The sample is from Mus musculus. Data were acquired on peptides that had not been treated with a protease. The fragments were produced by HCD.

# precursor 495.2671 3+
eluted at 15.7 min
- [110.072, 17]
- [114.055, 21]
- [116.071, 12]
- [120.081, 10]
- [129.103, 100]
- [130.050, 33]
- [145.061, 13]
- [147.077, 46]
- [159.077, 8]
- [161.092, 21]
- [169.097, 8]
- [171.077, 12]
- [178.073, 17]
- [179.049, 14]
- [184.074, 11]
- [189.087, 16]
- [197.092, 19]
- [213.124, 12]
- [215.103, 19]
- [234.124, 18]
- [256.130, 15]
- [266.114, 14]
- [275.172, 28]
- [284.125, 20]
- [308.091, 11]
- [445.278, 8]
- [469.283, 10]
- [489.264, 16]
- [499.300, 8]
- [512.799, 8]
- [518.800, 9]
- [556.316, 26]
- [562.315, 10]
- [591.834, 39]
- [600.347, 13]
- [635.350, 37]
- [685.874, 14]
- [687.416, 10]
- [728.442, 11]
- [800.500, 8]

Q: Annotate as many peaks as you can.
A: y1 +Q at 147.077; y2 +K at 275.172; y4 +GI at 445.278; y6 +NK at 687.416; y7 +L at 800.500; y8++ +H at 469.283; y9++ +S at 512.799; y10++ +S at 556.316; y11++ +A at 591.834; y12++ +S at 635.350; y13++ +T at 685.874; b1 +[Acetyl]-A at 114.055; b2 +T at 215.103; y1-NH3 at 130.050; b2-H2O at 197.092; b3-H2O at 284.125; parent-H2O+++ at 489.264; internal SA at 159.077; internal TS-CO at 161.092; internal TS-H2O at 171.077; internal TS at 189.087; imm(H) at 110.072

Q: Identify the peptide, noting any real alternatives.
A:
1. [Acetyl]-ATSASSHLNKGIKQ (confidence 99%)

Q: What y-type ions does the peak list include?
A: y1, y2, y4, y6, y7, y8, y9, y10, y11, y12 and y13.

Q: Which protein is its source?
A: Glutamine synthetase (Glul, P15105), residues 2 to 15.

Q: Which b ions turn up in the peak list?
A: b1 and b2.